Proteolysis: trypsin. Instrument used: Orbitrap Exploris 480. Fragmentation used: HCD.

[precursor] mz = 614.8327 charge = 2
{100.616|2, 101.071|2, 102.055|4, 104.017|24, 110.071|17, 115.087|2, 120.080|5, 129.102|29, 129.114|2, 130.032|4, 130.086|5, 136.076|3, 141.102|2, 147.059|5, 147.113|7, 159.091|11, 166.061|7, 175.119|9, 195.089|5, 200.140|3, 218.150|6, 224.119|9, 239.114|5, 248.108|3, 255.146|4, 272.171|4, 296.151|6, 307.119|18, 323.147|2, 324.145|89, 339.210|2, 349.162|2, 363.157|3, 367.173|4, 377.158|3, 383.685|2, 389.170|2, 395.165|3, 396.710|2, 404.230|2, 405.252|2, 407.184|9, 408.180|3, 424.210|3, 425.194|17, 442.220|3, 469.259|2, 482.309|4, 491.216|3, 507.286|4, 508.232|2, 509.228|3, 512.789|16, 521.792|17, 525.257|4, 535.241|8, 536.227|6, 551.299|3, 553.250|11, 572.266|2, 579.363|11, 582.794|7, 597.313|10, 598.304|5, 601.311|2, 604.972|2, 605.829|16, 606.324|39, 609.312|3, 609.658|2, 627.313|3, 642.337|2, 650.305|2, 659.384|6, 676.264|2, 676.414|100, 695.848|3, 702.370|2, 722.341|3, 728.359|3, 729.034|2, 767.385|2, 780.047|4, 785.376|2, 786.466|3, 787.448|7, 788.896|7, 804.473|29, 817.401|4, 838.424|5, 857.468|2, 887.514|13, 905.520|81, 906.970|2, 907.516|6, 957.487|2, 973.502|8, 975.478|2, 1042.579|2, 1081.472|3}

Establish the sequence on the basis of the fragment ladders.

Precursor m/z = 614.8327, charge = 2+, neutral mass = 1227.651 Da.

For the y series, read from the C-terminus and start from water plus a proton (19.018):
y1 175.119: +156.101 = R
y2 272.171: +97.052 = P
y4 482.309: +210.138 = a gap that may be L/I + P (this step gives no order)
y5 579.363: +97.054 = P
y6 676.414: +97.051 = P
y7 804.473: +128.059 = Q
y8 905.520: +101.047 = T
y9 1042.579: +137.059 = H
Interval from the last y ion to the full peptide (MH+): 186.08 = W

b ladder as read from the N-terminus, with a proton (1.007) as the base:
b2 324.145: +323.138 = a gap that may be H + W (this step gives no order)
b3 425.194: +101.049 = T
b4 553.250: +128.056 = Q
b5 650.305: +97.055 = P
b ion 957.487: +307.182 = residues left unassigned
Gap from the last b ion to MH+ - H2O: 253.16 = a gap that may be P + R (this step gives no order)

The steps fix WHTQPP<gap 210.138>PR, where a mass stands for residues that they leave open.

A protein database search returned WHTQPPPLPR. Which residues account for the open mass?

PL accounts for the 210.138 gap (calc. 210.137).
Its calculated mass is 1227.651 Da, and the precursor gives 1227.651.

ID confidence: high, 99%
Identified fragments: immonium Q (101.071); immonium H (110.071); immonium R (129.114); immonium W (159.091); y1 (175.119); int HT (239.114); y2-NH3 (255.146); y2 (272.171); a2 (296.151); b2 (324.145); int HTQ-H2O (349.162); int HTQ (367.173); int PPPL (405.252); b3-H2O (407.184); b3 (425.194); y4 (482.309); y9-H2O++ (512.789); y9++ (521.792); a4 (525.257); b4-H2O (535.241); b4-NH3 (536.227); b4 (553.250); y5 (579.363); precursor-H2O++ (605.829); precursor-NH3++ (606.324); b5 (650.305); y6-NH3 (659.384); y6 (676.414); y7-NH3 (787.448); y7 (804.473); y8-H2O (887.514); y8 (905.520); b8 (957.487); y9 (1042.579)